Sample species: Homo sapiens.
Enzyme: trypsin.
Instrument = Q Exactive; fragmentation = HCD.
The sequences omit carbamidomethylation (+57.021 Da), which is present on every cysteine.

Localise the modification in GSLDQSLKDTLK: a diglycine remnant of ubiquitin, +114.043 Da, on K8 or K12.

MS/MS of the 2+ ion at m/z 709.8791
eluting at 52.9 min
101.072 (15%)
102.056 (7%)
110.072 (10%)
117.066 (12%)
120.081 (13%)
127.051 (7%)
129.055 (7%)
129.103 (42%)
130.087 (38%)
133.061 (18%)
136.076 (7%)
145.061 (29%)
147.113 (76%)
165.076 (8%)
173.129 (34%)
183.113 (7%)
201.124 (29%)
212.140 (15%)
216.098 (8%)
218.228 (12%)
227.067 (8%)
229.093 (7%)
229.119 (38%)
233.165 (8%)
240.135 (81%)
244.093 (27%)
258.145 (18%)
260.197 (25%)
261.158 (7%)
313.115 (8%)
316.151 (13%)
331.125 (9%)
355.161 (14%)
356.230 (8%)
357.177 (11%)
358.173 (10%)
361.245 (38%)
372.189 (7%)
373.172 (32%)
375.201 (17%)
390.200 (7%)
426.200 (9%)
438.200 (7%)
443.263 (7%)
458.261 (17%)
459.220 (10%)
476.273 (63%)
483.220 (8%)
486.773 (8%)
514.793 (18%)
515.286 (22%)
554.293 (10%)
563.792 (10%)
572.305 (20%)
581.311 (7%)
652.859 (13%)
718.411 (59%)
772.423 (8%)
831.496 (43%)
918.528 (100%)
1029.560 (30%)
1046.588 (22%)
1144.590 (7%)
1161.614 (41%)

Take y1 at 147.113, y3 at 361.245 and y4 at 476.273: this evidence fits K8 and not K12. The modification is on K8: GSLDQSLK[GG]DTLK.

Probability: 99%
Assigned peaks: 918.528 = y7 | 240.135 = b3-H2O | 147.113 = y1 | 476.273 = y4 | 718.411 = y5 | 831.496 = y6 | 129.103 = y1-H2O | 1161.614 = y9 | 130.087 = y1-NH3 | 229.119 = int(LD) | 361.245 = y3 | 173.129 = int(SL-CO) | 373.172 = b4 | 1029.560 = y8-NH3 | 145.061 = b2 | 201.124 = int(SL) | 244.093 = int(DQ) | 260.197 = y2 | 1046.588 = y8 | 515.286 = y8-NH3++ | 572.305 = y9-H2O++ | 258.145 = b3 | 514.793 = y8-H2O++ | 458.261 = y4-H2O | 101.072 = Q immonium | 355.161 = b4-H2O | 316.151 = int(SLD) | 117.066 = a2 | 357.177 = int(LDQ) | 358.173 = int(K[GG]D) | 459.220 = int(K[GG]DT) | 331.125 = int(DQS) | 483.220 = b5-H2O | 313.115 = int(DQS-H2O) | 216.098 = int(QS) | 356.230 = int(LK[GG]) | 443.263 = int(SLK[GG]) | 183.113 = int(SL-H2O) | 581.311 = y9++ | 127.051 = b2-H2O | 1144.590 = y9-NH3